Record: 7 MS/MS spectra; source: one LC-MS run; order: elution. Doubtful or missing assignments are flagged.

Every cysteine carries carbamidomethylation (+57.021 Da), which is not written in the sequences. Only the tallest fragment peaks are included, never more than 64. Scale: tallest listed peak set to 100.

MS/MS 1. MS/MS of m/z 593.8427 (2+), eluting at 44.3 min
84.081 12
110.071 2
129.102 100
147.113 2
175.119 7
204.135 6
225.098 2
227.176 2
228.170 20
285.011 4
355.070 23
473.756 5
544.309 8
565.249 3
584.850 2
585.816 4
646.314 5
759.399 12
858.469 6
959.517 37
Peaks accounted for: y1+ at 147.113, y2+ at 204.135, y6+ at 646.314, y7+ at 759.399, y8+ at 858.469, y9+ at 959.517, y10++ at 544.309, b2+ at 228.170, y1-H2O+ at 129.102, Imm-K-NH3 at 84.081
Peptide: VKTVLN(deam)QQAGK
Match probability: 0.35
Not ruled out: VKTVLNQ(deam)QAGK 0.30; VKTVLNQQ(deam)AGK 0.30
Protein match: Large ribosomal subunit protein uL29 (rpmC, Q88QM7)
Observed mass: 1185.671 Da

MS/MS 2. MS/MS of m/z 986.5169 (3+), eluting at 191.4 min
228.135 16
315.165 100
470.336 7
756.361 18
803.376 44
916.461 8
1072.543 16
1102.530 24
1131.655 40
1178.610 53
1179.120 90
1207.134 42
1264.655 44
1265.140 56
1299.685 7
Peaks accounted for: y11+ at 1131.655, y23++ at 1178.610, y24++ at 1207.134, y25++ at 1264.655, b3+ at 315.165, y13-H2O+ at 1299.685, y18-H2O++ at 916.461, y21-H2O++ at 1072.543, int IN at 228.135, y23++ M+1 at 1179.120
Peptide: SINIDGPPLQAAFNAEGEPTQAALGFAKK with an M+2 precursor
Match probability: 0.60
Not ruled out: other 0.40
Observed mass: 2956.529 Da (M+2 peak)

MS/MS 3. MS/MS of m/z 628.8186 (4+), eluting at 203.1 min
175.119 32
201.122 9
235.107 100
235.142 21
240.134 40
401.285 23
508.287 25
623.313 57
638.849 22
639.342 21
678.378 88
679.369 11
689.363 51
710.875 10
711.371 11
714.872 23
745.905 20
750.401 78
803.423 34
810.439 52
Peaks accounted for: y1+ at 175.119, y4+ at 508.287, y5+ at 623.313, y10++ at 638.849, y11++ at 689.363, y12++ at 745.905, y13++ at 803.423, b2-H2O+ at 240.134
Peptide: EKYQEDLDITHQLFKDFVSR with an M+1 precursor
Match probability: 0.90
Backbone bonds with an ion: 7 of 19
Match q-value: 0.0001
Protein match: Inner membrane peptidase (sohB, Q88G04)
Observed mass: 2511.245 Da (M+1 peak)
Order not fixed by the main ion series: E1-L7, H11-K15, F17-S19

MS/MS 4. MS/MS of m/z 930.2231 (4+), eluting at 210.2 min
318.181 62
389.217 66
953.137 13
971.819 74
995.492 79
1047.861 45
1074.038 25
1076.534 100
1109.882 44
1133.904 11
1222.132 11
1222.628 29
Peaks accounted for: y19++ at 1074.038, y22++ at 1222.132, y28+++ at 971.819, y29+++ at 995.492, y32+++ at 1076.534, b3+ at 318.181, b4+ at 389.217, y22++ M+1 at 1222.628
Peptide: FAVAVSGVAGPDGGSPAKPVGTVWLAWGDGDRVFSER with an M+3 precursor
Match probability: 0.60
Not ruled out: other 0.40
Observed mass: 3716.863 Da (M+3 peak)

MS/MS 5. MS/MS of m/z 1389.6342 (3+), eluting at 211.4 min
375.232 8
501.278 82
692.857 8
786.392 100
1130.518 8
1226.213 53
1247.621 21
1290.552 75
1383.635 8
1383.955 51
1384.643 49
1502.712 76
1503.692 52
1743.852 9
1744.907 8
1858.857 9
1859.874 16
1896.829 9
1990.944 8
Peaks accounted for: y3+ at 375.232, y10+ at 1247.621, y11++ at 692.857, b31++ at 1896.829, y15-NH3+ at 1859.874, precursor-H2O+++ at 1383.635, precursor-NH3+++ at 1383.955
Peptide: IYVDGEEYAWRDGEDVMFDETYVHWVKNETDVTR
Match probability: 0.45
Not ruled out: IYVDGEQYAWRDGEDVMFDETYVHWVKNETDVTR with an M+1 precursor 0.15; other 0.40
Observed mass: 4165.881 Da

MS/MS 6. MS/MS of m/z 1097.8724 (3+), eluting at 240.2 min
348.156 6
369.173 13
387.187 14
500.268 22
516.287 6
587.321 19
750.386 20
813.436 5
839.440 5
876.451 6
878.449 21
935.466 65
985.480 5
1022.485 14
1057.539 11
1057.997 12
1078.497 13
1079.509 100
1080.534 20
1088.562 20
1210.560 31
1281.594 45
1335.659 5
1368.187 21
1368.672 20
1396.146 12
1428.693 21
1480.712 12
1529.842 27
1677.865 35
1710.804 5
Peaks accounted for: y5+ at 516.287, y6+ at 587.321, y7+ at 750.386, y9+ at 878.449, y10+ at 935.466, y11+ at 1022.485, y12+ at 1079.509, y13+ at 1210.560, y14+ at 1281.594, b4+ at 387.187, b5+ at 500.268, b4-H2O+ at 369.173
Peptide: DASLIITGNGDVVEPEDGLIAMGSGGAYAQAAAR with an M+2 precursor
Match probability: 0.70
Not ruled out: DASLIITGN(deam)GDVVEPEDGLIAMGSGGAYAQAAAR with an M+1 precursor 0.20
Protein match: ATP-dependent protease subunit HslV (hslV, Q88D28)
Observed mass: 3290.595 Da (M+2 peak)

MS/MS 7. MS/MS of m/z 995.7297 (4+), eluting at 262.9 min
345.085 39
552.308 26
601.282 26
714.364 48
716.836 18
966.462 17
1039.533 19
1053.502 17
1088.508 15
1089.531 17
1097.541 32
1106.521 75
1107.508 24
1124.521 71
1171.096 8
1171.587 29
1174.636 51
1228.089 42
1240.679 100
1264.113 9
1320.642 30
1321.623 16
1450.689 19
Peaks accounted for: y10+ at 1089.531, b9+ at 966.462, b10+ at 1053.502, b11+ at 1124.521, b15+ at 1450.689, b11-H2O+ at 1106.521
Peptide: IIGMTTYGESAPASALFEEFGFTLENILGTAEELLED with an M+1 precursor
Match probability: 0.35
Not ruled out: IIGMTTYGESAPASALFEEFGFTLEN(deam)ILGTAEELLED 0.20; other 0.45
Observed mass: 3978.890 Da (M+1 peak)

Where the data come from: Sample origin: Pseudomonas putida KT2440. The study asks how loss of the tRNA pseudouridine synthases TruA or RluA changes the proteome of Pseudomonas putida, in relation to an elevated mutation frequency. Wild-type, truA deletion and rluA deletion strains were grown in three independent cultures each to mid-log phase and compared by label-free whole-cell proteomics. Sample conditions: strain: PaW85 (KT2440 isogenic); material: whole cells; genotype: rluA deletion; medium: M9 glucose + casamino acids; time: mid-log phase. Proteolytic enzyme: trypsin. MS/MS acquired on LTQ Orbitrap XL.